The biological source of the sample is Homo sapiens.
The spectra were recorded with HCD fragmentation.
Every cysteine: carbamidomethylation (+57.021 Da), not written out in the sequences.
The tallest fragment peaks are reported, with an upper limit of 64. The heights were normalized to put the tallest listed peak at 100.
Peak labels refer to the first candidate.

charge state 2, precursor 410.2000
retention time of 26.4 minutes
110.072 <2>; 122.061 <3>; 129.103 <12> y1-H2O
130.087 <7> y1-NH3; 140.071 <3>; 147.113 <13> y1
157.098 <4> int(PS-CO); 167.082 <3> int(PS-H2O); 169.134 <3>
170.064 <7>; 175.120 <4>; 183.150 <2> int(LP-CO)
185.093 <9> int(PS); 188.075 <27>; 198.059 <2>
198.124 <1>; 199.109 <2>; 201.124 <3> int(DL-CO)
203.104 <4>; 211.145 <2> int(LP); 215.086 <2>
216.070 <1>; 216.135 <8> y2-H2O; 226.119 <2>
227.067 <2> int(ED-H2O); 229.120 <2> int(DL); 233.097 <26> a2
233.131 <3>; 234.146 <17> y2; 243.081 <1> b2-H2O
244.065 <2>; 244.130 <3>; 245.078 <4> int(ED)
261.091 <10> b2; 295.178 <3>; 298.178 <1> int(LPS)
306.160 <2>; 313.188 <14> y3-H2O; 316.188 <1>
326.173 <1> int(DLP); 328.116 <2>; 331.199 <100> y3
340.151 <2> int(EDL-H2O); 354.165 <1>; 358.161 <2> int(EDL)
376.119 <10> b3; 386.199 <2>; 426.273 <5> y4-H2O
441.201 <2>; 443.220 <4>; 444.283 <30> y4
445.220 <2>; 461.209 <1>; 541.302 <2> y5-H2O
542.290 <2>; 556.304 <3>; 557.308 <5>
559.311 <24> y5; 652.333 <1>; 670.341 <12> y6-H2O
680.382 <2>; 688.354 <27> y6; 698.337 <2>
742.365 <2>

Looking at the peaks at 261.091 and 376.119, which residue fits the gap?
Observed 115.028, residue mass 115.027, matched to aspartate (D).

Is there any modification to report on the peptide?
No, none to report.

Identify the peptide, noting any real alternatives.
* MEDLPSK (0.99)

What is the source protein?
Nuclear valosin-containing protein-like (NVL, O15381), residues 503 to 509.